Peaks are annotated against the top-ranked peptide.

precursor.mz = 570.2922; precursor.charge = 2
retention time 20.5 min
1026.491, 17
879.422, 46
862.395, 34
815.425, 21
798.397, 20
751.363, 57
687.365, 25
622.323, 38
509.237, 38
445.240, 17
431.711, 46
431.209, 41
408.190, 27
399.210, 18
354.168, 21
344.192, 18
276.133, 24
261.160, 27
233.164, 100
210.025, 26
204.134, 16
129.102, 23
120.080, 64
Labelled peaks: 204.134 = y2, 408.190 = y4, 509.237 = y5, 622.323 = y6, 751.363 = y7, 879.422 = y8, 1026.491 = y9, 261.160 = b2, 129.102 = y1-H2O, 344.192 = y4-CH4SO, 445.240 = y5-CH4SO, 687.365 = y7-CH4SO, 815.425 = y8-CH4SO, 862.395 = y8-NH3, 431.209 = y8-H2O++, 233.164 = a2, 276.133 = int(FQ), 120.080 = imm. F
Likeliest peptide: IFQELTGM(ox)GK (confidence 99%)
PTMs: oxidation on M8
Elemental formula: C50H82N12O16S
Monoisotopic mass: 1138.5692 Da
Intensity explained: 83%
Measured neutral mass: 1138.570 Da

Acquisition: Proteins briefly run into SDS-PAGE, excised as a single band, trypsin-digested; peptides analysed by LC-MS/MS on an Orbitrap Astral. Recorded for this sample: material: biological traces on historical clothing; extract: SDS-PAGE single band, trypsin digest. The protease here was trypsin. The data come from Orbitrap Astral.